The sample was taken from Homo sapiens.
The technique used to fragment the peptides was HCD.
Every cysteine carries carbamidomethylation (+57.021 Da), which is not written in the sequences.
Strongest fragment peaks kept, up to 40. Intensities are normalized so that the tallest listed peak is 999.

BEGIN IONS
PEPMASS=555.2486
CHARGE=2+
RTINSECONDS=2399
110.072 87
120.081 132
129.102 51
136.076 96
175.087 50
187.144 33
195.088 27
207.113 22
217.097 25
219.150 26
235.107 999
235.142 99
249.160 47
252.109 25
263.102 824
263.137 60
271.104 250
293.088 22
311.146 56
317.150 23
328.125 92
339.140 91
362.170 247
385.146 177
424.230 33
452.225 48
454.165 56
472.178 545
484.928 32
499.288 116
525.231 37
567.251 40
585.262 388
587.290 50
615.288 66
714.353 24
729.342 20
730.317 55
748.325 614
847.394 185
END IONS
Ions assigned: 271.104 y2+ +HD | 328.125 y3+ +G | 385.146 y4+ +G | 472.178 y5+ +S | 585.262 y6+ +I | 748.325 y7+ +Y | 847.394 y8+ +V | 263.102 b2+ +DF | 362.170 b3+ +V | 525.231 b4+ +Y | 454.165 y5-H2O+ | 567.251 y6-H2O+ | 730.317 y7-H2O+ | 235.107 a2+ | 195.088 int GH | 235.142 int VY-CO | 252.109 int GGH | 263.137 int VY | 339.140 int SGGH | 110.072 immonium H | 120.081 immonium F | 136.076 immonium Y
Proposed sequence: DFVYISGGHD (99%)
Modified residues: none
Elemental formula: C50H68N12O17
Calculated mass: 1108.4825 Da
Mass error: +0.1 ppm
Matched intensity: 87%
Bonds covered: 7 of 9
Protein: Kelch-like protein 36 (KLHL36, Q8N4N3)
Position in protein: 444-453
Observed mass: 1108.483 Da
Stretches of unproven order: D1-F2, H9-D10